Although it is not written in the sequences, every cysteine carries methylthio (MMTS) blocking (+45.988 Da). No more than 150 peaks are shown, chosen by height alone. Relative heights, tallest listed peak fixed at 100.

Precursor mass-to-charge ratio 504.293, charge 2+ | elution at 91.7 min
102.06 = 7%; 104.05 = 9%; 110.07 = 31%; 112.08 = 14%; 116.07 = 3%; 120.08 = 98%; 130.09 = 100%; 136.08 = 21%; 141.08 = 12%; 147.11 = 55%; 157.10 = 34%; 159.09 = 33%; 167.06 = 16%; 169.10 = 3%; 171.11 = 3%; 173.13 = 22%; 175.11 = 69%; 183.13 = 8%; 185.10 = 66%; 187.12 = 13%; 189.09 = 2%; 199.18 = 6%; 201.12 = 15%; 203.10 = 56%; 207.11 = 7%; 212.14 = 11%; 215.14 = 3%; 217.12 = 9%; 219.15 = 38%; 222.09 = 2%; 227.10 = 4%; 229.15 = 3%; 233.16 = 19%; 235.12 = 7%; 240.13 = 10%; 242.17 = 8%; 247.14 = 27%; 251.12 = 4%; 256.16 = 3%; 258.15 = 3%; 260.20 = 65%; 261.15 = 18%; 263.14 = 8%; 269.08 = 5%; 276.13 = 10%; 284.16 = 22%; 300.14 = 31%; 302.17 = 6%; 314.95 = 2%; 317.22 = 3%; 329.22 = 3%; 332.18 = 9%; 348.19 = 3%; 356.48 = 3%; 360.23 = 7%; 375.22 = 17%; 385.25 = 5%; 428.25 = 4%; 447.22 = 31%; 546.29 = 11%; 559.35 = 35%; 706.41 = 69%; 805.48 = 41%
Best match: TTVFLADIK
Chance of being right: 0.99
Molecular formula: C47H78N10O14
Monoisotopic mass: 1006.5699 Da
Order not shown by the fragments: L5-A6
What each peak is: y(1)-NH3+ (130.09), imm(F) (120.08), a(2)+ (175.11), y(6)+ (706.41), y(2)+ (260.20), b(2)+ (203.10), y(1)+ (147.11), y(7)+ (805.48), VF-CO internal (219.15), y(5)+ (559.35), FLAD internal (447.22), VF internal (247.14), TV-CO internal (173.13), b(3)-H2O+ (284.16), y(3)+ (375.22), TV internal (201.12), VFL internal (360.23), b(3)+ (302.17), y(4)-H2O+ (428.25), TVF internal (348.19)

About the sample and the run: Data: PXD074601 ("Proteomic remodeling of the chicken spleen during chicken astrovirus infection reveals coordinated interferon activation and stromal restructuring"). The sample material stems from Gallus gallus. Sample details: strain: specific-pathogen-free White Leghorn; material: spleen; time: 4 days post-infection. Peptides were generated by digestion with trypsin. MS instrument: Q Exactive.